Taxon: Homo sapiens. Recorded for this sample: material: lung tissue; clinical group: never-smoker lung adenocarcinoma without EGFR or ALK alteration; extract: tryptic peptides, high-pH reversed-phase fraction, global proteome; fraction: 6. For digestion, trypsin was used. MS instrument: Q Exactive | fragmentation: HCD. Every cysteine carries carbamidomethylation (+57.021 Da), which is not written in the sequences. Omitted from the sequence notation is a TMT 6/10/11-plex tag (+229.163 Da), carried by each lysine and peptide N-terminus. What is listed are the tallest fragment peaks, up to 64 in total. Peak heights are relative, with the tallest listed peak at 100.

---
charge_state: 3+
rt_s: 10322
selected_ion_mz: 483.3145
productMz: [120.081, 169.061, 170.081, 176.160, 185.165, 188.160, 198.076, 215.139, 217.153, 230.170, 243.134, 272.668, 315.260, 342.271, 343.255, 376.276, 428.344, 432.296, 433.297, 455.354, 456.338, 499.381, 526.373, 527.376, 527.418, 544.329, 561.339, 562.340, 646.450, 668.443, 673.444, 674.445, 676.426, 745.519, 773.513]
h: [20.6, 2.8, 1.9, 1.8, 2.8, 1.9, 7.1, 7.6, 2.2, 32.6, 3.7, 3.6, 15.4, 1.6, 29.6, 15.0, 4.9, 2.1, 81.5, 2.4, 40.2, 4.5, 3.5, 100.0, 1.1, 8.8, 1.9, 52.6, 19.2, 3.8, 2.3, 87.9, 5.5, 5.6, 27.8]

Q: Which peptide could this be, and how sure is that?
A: IIAFVLEGK
Confidence: 99%
Alternatives: nothing close

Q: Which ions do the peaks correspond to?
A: 376.28 = y1, 433.30 = y2, 217.15 = y2^2+, 562.34 = y3, 343.26 = b1, 456.34 = b2, 527.38 = b3, 674.45 = b4, 773.51 = b5, 544.33 = y3-H2O, 272.67 = y3-H2O^2+, 315.26 = a1, 428.34 = a2, 499.38 = a3, 646.45 = a4, 745.52 = a5, 215.14 = int. LE-CO, 243.13 = int. LE, 120.08 = immonium F, 230.17 = tag ion

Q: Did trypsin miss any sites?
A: Count: 0.

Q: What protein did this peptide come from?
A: Trans-Golgi network integral membrane protein 2 (TGOLN2, O43493), residues 409 to 417.

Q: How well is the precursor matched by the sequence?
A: Using the theoretical m/z of 483.3145, one obtains an error of +0.1 ppm.

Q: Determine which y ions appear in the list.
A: y1, y2 and y3.